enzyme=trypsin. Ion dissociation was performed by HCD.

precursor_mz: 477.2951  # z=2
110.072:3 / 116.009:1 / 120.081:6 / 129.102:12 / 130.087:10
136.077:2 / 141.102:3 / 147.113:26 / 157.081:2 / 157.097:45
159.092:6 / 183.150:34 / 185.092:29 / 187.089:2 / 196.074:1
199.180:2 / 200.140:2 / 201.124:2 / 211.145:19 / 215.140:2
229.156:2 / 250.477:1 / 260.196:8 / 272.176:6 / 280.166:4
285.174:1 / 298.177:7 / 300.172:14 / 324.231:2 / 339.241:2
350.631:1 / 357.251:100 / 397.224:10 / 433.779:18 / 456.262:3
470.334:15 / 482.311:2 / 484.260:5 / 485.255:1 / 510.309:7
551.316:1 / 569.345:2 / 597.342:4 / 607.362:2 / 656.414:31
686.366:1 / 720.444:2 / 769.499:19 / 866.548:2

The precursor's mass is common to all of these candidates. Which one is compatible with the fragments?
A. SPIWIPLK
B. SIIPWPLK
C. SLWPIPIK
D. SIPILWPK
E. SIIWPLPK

Answer: A, SPIWIPLK. Compare the matched b and y ions: 12 for A, 7 for B, 9 for C, 6 for D and 6 for E.

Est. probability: 0.99
Peak identities: 357.251 is y3 | 157.097 is a2 | 183.150 is int. PI-CO | 656.414 is y5 | 185.092 is b2 | 147.113 is y1 | 211.145 is int. PI | 769.499 is y6 | 433.779 is y7++ | 470.334 is y4 | 300.172 is int. IW | 129.102 is y1-H2O | 397.224 is int. PIW | 130.087 is y1-NH3 | 260.196 is y2 | 298.177 is b3 | 510.309 is int. PIWI | 272.176 is int. IW-CO | 159.092 is W immonium | 484.260 is b4 | 280.166 is b3-H2O | 597.342 is b5 | 456.262 is a4 | 339.241 is y3-H2O | 866.548 is y7 | 324.231 is int. IPL | 569.345 is a5 | 607.362 is int. PIWIP | 720.444 is int. PIWIPL